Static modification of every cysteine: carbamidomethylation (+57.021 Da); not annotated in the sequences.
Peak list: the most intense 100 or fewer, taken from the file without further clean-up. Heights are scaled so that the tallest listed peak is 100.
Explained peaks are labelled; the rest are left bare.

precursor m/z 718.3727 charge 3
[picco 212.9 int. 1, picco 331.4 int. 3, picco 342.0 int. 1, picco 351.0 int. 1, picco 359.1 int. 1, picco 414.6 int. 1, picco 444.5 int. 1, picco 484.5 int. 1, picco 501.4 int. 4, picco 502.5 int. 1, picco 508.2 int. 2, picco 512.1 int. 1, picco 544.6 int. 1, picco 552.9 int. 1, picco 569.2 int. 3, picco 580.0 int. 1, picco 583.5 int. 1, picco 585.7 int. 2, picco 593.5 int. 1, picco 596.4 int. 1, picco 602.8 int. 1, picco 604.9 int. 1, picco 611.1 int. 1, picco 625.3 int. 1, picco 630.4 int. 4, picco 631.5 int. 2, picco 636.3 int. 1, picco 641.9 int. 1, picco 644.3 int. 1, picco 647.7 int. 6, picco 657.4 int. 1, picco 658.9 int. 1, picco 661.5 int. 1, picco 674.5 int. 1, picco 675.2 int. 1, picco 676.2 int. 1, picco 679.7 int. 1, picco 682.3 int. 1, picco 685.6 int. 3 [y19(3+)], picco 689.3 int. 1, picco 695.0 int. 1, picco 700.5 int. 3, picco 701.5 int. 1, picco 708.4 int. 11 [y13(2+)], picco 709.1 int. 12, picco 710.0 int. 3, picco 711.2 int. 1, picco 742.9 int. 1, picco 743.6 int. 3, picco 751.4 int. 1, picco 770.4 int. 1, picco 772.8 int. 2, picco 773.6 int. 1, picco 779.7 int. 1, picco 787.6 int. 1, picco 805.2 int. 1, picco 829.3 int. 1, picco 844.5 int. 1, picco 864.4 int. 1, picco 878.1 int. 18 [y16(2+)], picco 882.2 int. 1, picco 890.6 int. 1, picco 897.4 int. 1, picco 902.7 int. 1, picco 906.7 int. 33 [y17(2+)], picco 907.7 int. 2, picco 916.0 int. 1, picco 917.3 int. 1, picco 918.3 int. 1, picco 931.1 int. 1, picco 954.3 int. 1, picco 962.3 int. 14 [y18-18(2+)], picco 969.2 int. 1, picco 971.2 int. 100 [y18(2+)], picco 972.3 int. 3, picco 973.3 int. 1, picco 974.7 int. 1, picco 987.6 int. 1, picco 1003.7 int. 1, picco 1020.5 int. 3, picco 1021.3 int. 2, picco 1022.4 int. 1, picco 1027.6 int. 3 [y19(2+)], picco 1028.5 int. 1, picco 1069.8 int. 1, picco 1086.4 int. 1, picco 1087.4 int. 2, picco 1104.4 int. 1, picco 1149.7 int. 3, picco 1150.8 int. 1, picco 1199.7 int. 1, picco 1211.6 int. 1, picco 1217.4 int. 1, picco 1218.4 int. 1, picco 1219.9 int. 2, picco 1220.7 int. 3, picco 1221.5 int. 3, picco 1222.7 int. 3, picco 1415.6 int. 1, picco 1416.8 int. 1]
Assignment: VIEGPLEGFTGVIEEVHAEK
Estimated probability: 0.99
Mods: none
Elemental formula: C97H153N23O32
Bond coverage: 5 of 19
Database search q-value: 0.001
Protein match: Transcription termination/antitermination protein NusG (nusG, A0A1F2PDP1)
Protein positions: 131-150
Organism: Acetobacterium wieringae
Observed mass: 2152.096 Da
Residues the ladder does not order: P5-E7, G8-K20

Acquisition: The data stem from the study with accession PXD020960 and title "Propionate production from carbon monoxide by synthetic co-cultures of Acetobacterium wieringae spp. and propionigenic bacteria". Species in the dataset: Acetobacterium wieringae and Anaerotignum neopropionicum DSM 3847. The study asks how a synthetic co-culture of the carboxydotrophic acetogen Acetobacterium wieringae strain JM and the propionigenic Anaerotignum neopropionicum converts carbon monoxide into propionate. Co-cultures grown on CO with acetate were sampled for proteomics at the acetogenic phase (day 4) and at later propionigenic phases (days 11 and 15); gel lanes were cut into slices and measured separately. The sample: strain: Acetobacterium wieringae strain JM + Anaerotignum neopropionicum DSM 3847; material: cell pellet; treatment: carbon monoxide with 20 mM acetate; medium: basal medium with 1 mM formate, 0.1 g/L yeast extract, 20 mM acetate, CO/N2/CO2 (50:30:20) headspace; time: day 15; extract: SDS lysate, in-gel trypsin digest; fraction: gel slice 3. Digest: trypsin. Precursors were fragmented using CID; instrument: LTQ Orbitrap. Expect fragment mass errors of up to 0.5 m/z.